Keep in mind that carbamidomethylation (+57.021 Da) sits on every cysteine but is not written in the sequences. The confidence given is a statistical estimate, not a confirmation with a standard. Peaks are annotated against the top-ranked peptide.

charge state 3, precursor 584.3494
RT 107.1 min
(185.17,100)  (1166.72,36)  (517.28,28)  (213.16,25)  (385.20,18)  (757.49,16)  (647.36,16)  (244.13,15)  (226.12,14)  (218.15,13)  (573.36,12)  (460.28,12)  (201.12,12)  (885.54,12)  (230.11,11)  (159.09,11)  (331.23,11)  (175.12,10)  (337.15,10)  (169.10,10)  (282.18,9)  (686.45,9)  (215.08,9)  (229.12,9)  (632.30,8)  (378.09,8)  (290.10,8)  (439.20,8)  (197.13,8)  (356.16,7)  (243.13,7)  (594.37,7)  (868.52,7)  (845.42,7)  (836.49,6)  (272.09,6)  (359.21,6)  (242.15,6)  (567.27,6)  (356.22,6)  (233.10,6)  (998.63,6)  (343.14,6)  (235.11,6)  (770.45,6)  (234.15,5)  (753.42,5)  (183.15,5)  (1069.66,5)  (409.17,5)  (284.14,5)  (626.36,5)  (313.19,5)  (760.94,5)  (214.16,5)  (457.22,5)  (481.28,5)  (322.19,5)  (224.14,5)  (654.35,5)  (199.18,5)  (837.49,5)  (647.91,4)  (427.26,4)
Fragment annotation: a2+ (185.17) | y11+ (1166.72) | b2+ (213.16) | y7+ (757.49) | internal-DK (244.13) | y2+ (218.15) | y5+ (573.36) | y4+ (460.28) | y2-NH3+ (201.12) | y8+ (885.54) | y3+ (331.23) | internal-PA (169.10) | internal-PAI (282.18) | y6+ (686.45) | internal-VE (229.12) | internal-IE (243.13) | internal-PAIQAL (594.37) | y8-NH3+ (868.52) | internal-IQ (242.15) | internal-LIE (356.22) | y9+ (998.63) | b7+ (753.42) | y10+ (1069.66) | internal-AIQ (313.19) | y14-H2O++ (760.94) | internal-PAIQA (481.28) | y12++ (647.91) | internal-ALIE (427.26)
Top candidate: LVEDKPAIQALIELAK
Chance of being right: 99%
Close rivals: none
Modifications: none | Calculated mass: 1750.0240 Da | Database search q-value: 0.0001 | Source protein: Protein unc-45 homolog B (A0A8R2AMH2) | Residues: 548-563 | Measured neutral mass: 1750.026 Da | Stretches of unproven order: L1-V2, E3-D4, A15-K16

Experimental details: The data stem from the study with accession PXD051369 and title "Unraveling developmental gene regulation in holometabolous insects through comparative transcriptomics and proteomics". The sample derives from Bombyx mori. Experimental condition: material: whole animal; time: egg, freshly laid (white); stage: egg. Protein digestion was performed with trypsin. Which instrument and fragmentation? Orbitrap Exploris 480 and HCD.